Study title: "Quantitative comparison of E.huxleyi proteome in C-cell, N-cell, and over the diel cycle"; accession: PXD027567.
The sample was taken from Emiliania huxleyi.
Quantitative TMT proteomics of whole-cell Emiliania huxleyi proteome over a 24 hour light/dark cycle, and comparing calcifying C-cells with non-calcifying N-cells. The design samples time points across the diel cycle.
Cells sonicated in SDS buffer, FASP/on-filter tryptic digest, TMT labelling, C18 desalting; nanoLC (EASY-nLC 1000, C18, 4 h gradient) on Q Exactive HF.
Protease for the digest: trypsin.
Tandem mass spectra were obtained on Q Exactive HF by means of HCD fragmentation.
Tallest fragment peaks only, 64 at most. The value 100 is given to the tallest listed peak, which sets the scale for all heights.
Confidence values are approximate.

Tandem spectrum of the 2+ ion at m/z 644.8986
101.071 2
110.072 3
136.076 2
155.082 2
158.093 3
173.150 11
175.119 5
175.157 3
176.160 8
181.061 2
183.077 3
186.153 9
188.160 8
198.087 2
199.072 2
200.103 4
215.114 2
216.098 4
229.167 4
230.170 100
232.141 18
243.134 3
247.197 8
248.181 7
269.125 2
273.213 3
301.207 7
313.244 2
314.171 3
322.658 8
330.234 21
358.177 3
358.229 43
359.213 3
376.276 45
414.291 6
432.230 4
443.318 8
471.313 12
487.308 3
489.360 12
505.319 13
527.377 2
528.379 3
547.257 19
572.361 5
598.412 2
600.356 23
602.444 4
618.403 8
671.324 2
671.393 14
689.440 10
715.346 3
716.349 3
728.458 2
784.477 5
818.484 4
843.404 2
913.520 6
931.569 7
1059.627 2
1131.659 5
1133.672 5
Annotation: 376.28 y1+ +K[TMT6plex], 505.32 y2+ +E, 618.40 y3+ +L, 689.44 y4+ +A, 818.48 y5+ +E, 931.57 y6+ +L, 358.23 b1+ +[TMT6plex]-Q, 471.31 b2+ +L, 600.36 b3+ +E, 671.39 b4+ +A, 784.48 b5+ +L, 913.52 b6+ +E, 487.31 y2-H2O+, 330.23 a1+, 443.32 a2+, 572.36 a3+, 243.13 internal-LE, 314.17 internal-LEA, 101.07 immonium Q, 230.17 cleaved tag
Putative IDs:
* [TMT6plex]-QLEALEK[TMT6plex] | very strong, 99%
Modified residues: a TMT 6/10/11-plex tag on the N-terminus and a TMT 6/10/11-plex tag on K7; Calculated monoisotopic mass: 1287.7804 Da; Error: +1.7 ppm; Intensity explained: 61%; Observed mass: 1287.783 Da; Residues the ladder does not order: none